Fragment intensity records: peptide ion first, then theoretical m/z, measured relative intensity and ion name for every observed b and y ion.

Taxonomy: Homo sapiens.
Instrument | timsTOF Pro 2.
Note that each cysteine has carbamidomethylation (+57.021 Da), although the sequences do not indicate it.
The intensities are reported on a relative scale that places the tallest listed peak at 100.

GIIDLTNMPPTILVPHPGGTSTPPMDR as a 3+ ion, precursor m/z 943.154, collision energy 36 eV
399.224	78	b4
512.308	97	b5
613.356	42	b6
724.851	63	y14 2+
727.398	44	b7
858.439	100	b8
936.985	77	y18 2+
985.512	94	y19 2+
1051.032	55	y20 2+
1115.515	61	y11
1158.577	88	y22 2+
1215.119	97	y23 2+
1379.760	42	b13

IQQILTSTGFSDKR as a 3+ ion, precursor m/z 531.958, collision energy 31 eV
253.140	38	y4 2+
303.214	34	y2
355.185	52	y6 2+
370.208	23	b3
418.241	43	y3
499.749	47	y9 2+
505.273	32	y4
556.291	20	y10 2+
612.833	53	y11 2+
652.341	58	y5
676.862	55	y12 2+
709.363	45	y6
710.378	100	b13 2+
810.410	18	y7
897.442	29	y8
998.490	29	y9
1111.574	23	y10

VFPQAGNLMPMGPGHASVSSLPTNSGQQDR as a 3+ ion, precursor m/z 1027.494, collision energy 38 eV
472.255	53	b4
543.293	68	b5
714.357	55	b7
919.443	54	y18 2+
958.482	24	b9
1002.460	35	y9
1040.011	57	b21 2+
1062.000	60	y21 2+
1127.521	100	y22 2+
1202.576	42	y11
1243.596	63	b12
1305.113	36	y26 2+
1417.669	42	y28 2+
1546.746	52	y15

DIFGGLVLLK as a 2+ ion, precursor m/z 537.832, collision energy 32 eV
373.281	51	y3
472.349	81	y4
585.433	100	y5
642.455	72	y6
699.476	73	y7
846.545	86	y8

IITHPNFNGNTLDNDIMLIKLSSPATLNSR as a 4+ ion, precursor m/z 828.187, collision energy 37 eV
376.194	78	y3
423.227	85	y8 2+
465.282	70	b4
469.248	71	b8 2+
489.278	63	y4
497.759	79	b9 2+
554.780	71	b10 2+
587.333	77	y11 2+
590.326	67	y5
605.304	76	b11 2+
661.363	54	y6
676.378	56	b6
700.417	28	y13 2+
758.416	15	y7
765.937	63	y14 2+
822.479	100	y15 2+
823.446	55	b7
833.895	60	b15 2+
845.448	52	y8
890.437	46	b16 2+
932.480	52	y9
937.014	26	y17 2+
937.489	53	b8
955.957	35	b17 2+
994.510	62	b9
994.528	61	y18 2+
1045.564	56	y10
1051.070	49	y19 2+
1108.553	39	b10
1173.659	17	y11
1209.601	45	b11
1276.662	55	b23 2+
1286.743	55	y12

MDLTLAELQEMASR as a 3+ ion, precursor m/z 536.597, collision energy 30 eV
333.188	100	y3
360.159	87	b3
464.229	55	y4
574.292	47	y10 2+
593.271	49	y5
645.328	86	b6
721.330	67	y6
834.414	53	y7

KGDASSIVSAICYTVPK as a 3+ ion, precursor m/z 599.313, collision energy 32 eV
301.151	49	b3
330.172	43	b7 2+
343.234	45	y3
423.222	48	b9 2+
440.733	64	y7 2+
444.282	56	y4
546.252	33	b6
607.345	35	y5
659.336	99	b7
758.404	100	b8
767.376	61	y6
845.436	32	b9
880.460	42	y7
916.473	38	b10
951.497	39	y8
1029.557	41	b11
1038.529	42	y9
1137.597	23	y10
1189.588	27	b12

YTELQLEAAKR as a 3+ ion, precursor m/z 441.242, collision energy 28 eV
303.214	52	y2
374.251	39	y3
445.288	45	y4
464.782	81	y8 2+
529.304	100	y9 2+
574.331	62	y5
579.828	4	y10 2+
635.304	27	b5
687.415	92	y6
815.473	46	y7
928.557	24	y8
948.467	45	b8

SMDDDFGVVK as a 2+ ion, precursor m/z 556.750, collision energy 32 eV
334.107	12	b3
402.271	17	y4
549.340	21	y5
664.366	13	y6
768.250	12	b7
779.393	18	y7
867.319	11	b8
894.420	100	y8
1025.461	7	y9